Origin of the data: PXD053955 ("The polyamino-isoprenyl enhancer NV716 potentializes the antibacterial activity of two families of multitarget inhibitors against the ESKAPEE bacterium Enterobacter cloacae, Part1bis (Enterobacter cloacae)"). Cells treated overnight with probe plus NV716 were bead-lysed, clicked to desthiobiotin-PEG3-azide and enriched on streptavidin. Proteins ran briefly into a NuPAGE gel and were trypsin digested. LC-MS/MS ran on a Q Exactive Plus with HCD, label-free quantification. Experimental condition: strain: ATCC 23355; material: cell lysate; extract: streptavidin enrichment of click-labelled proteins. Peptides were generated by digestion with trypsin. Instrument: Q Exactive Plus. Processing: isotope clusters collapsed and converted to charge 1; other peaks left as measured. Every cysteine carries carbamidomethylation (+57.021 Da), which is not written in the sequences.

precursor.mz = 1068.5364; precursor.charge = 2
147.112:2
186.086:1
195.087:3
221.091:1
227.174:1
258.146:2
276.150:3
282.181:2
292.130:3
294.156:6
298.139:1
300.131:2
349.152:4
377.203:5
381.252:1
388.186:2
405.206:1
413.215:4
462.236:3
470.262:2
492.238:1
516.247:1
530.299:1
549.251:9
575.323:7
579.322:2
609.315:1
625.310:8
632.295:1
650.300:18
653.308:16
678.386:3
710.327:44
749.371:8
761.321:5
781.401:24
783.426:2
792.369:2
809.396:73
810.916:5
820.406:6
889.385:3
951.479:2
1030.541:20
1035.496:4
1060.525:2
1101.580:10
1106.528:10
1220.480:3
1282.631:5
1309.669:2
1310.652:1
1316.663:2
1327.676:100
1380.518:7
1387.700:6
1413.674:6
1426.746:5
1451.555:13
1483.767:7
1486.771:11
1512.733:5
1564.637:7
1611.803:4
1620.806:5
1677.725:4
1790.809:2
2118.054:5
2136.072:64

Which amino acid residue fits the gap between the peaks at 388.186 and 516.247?
The spacing of 128.061 matches glutamine (Q), whose residue mass is 128.059.

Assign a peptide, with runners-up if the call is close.
[Gln->pyro-Glu]-QIYQHGVPEAPLAVTGDTEK [confident, 99%]

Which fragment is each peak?
1327.676 -> y13, 809.396 -> b7, 2136.072 -> parent, 710.327 -> b6, 781.401 -> a7, 1030.541 -> y10, 650.300 -> y6, 653.308 -> b5, 1486.771 -> b14, 1101.580 -> y11, 1106.528 -> b10, 549.251 -> y5, 625.310 -> a5, 749.371 -> y7, 1483.767 -> y15, 820.406 -> y8, 294.156 -> internal HGV, 1387.700 -> b13, 810.916 -> y16(2+), 377.203 -> y3, 1426.746 -> y14, 1035.496 -> b9, 292.130 -> internal YQ, 195.087 -> internal HG, 147.112 -> y1, 1316.663 -> b12, 1309.669 -> y13-18, 282.181 -> internal APL, 258.146 -> y2-18, 388.186 -> b3, 792.369 -> b7-17, 516.247 -> b4, 1310.652 -> y13-17, 381.252 -> internal PLAV, 632.295 -> y6-18, 298.139 -> internal PEA

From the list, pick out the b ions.
b3, b4, b5, b6, b7, b9, b10, b12, b13 and b14.

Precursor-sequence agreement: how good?
The calculated m/z comes out at 1068.5340, for an error of +2.2 ppm.

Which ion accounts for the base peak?
At m/z 1327.676 the ion is y13, which denotes the last 13 residues (PEAPLAVTGDTEK), charge 1+.